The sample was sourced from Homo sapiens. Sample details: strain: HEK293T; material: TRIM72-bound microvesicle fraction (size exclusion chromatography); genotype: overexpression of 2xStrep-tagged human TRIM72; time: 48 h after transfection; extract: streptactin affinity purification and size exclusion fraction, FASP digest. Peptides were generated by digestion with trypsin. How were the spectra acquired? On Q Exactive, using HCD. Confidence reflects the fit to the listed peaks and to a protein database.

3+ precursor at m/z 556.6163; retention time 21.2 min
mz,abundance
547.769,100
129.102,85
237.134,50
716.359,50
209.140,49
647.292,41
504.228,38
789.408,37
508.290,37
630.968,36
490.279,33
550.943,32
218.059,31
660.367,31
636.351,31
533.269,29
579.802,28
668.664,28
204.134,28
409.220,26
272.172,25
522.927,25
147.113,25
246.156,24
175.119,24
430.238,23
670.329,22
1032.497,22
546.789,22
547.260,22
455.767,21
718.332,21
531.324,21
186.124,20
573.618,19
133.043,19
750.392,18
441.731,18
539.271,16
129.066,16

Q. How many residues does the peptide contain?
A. 15 residues.

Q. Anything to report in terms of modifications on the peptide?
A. No modifications to list.

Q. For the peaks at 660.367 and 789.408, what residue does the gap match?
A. Observed difference: 129.041. Matching residue: glutamate (E). Residue mass: 129.043.

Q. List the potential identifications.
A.
1. HVATVQNEEEAQKGK (prob. 99%)

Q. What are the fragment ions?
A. y1-H2O (129.102); y1 (147.113); y2-H2O (186.124); y2 (204.134); a2 (209.140); b2 (237.134); b4 (409.220); b5-H2O (490.279); b5 (508.290); y5 (531.324); precursor-NH3+++ (550.943); b6 (636.351); y6 (660.367); y13++ (716.359); b7 (750.392); y7 (789.408); y9 (1032.497)